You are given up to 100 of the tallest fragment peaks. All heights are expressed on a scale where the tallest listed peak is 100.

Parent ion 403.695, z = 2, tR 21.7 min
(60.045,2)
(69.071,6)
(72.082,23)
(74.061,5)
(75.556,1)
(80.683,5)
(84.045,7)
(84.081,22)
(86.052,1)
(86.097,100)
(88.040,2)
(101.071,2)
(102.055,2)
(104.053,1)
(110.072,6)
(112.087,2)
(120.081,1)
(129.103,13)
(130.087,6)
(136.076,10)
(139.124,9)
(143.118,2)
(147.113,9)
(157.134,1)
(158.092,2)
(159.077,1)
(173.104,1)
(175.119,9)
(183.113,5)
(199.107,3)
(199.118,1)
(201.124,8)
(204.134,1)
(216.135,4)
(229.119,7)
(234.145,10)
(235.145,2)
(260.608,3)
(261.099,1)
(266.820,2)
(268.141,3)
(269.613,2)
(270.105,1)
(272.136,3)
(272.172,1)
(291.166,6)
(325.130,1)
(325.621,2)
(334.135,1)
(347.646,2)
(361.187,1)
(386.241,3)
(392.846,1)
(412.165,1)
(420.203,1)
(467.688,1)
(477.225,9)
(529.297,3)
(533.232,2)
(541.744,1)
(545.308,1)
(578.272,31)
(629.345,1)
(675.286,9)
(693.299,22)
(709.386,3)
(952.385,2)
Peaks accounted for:
- 175.119: y1 +R
- 420.203: y3 +MN
- 477.225: y4 +G
- 578.272: y5 +T
- 693.299: y6 +D
- 229.119: b2 +ID
- 158.092: y1-NH3
- 272.136: y2-NH3
- 675.286: y6-H2O
- 201.124: a2
- 159.077: int TG
- 74.061: imm(T)
- 86.097: imm(L/I)
- 88.040: imm(D)
- 104.053: imm(M)
- 112.087: imm(R-NH3)
Putative IDs:
1. IDTGMNR (prob. 0.99)
Modified residues: none; Chemical formula: C31H55N11O12S; Share of listed intensity explained: 51%; Backbone bonds with an ion: 5 of 6; Observed mass: 805.375 Da

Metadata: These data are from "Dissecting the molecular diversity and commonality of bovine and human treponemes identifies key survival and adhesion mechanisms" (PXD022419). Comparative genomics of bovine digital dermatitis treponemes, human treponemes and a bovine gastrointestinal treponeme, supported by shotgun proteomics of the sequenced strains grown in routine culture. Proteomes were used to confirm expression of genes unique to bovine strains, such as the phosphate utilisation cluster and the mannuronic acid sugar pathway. Experimental condition: organism: Treponema phagedenis; material: cell pellet. Enzyme used for proteolysis: trypsin. Acquired on Q Exactive.